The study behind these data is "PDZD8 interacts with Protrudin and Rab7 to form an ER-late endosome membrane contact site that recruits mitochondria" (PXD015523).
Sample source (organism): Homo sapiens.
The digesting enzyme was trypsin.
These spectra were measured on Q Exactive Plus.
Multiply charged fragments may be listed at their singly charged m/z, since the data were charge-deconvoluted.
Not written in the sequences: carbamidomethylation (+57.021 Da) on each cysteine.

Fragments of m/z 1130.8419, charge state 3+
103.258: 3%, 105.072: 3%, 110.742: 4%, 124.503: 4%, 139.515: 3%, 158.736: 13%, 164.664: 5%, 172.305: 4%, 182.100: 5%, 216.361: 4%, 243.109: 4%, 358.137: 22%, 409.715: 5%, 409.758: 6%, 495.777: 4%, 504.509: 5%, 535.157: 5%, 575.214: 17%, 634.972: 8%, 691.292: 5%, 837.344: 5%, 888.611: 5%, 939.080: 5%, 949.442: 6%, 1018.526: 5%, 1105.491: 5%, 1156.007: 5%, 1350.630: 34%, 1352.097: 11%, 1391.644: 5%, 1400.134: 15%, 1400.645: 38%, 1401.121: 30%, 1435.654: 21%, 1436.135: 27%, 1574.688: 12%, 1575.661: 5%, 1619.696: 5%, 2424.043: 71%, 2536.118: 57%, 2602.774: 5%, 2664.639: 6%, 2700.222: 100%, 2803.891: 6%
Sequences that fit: {"NGADYAVYINTAQEFDGSDSGARPDEAVSWGK": "60%"}
Fragment annotation: y25 = 2700.222, y23 = 2424.043, y26++ isotope = 1400.645, y25++ = 1350.630, b4 = 358.137, y27++ = 1435.654, b6-NH3 = 575.214, y26++ = 1400.134, y29++ = 1574.688, b9-H2O = 949.442, b8-NH3 = 837.344, b7 = 691.292, y26-NH3++ = 1391.644, b3 = 243.109